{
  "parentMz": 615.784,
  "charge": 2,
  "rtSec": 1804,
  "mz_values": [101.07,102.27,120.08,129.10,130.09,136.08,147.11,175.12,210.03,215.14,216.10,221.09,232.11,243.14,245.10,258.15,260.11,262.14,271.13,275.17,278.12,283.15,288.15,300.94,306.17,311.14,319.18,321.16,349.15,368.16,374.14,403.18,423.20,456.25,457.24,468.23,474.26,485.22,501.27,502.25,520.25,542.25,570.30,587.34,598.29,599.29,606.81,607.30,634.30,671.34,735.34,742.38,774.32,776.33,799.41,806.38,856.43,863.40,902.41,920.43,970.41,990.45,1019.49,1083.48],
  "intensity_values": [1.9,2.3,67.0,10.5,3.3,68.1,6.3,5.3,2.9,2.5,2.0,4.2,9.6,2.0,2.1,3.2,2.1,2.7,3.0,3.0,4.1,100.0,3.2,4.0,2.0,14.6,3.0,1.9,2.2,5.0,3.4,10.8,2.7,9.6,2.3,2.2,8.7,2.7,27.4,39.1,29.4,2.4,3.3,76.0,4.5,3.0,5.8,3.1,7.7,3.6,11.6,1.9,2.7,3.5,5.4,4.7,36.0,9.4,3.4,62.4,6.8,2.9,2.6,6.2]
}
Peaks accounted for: 147.11 = y1, 423.20 = y3, 520.25 = y4, 634.30 = y5, 735.34 = y6, 806.38 = y7, 863.40 = y8, 920.43 = y9, 1083.48 = y10, 542.25 = y10²⁺, 311.14 = b2, 368.16 = b3, 129.10 = y1-H2O, 130.09 = y1-NH3, 258.15 = y2-H2O, 456.25 = y4-CH4SO, 671.34 = y6-CH4SO, 742.38 = y7-CH4SO, 856.43 = y9-CH4SO, 902.41 = y9-H2O, 1019.49 = y10-CH4SO, 283.15 = a2, 216.10 = int(TN), 221.09 = int(YG), 245.10 = int(PM[Oxidation]), 278.12 = int(YGG), 349.15 = int(YGGA), 374.14 = int(PM[Oxidation]E), 120.08 = immonium F, 136.08 = immonium Y
First choice: FYGGATNPM[Oxidation]EK
Match confidence: 99%
Lower-ranked matches: nothing close
Modifications: oxidation on M9
Elemental formula: C54H79N13O18S
Monoisotopic mass: 1229.5387 Da
Explained intensity: 65%
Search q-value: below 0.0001
Stretches of unproven order: M9-E10

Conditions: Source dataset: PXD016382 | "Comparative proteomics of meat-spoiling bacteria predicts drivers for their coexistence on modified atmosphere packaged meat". Experimental condition: material: bacterial cells; medium: meat simulation medium; time: exponential growth phase. Protein digestion was performed with trypsin. Instrument: Q Exactive HF-X, HCD.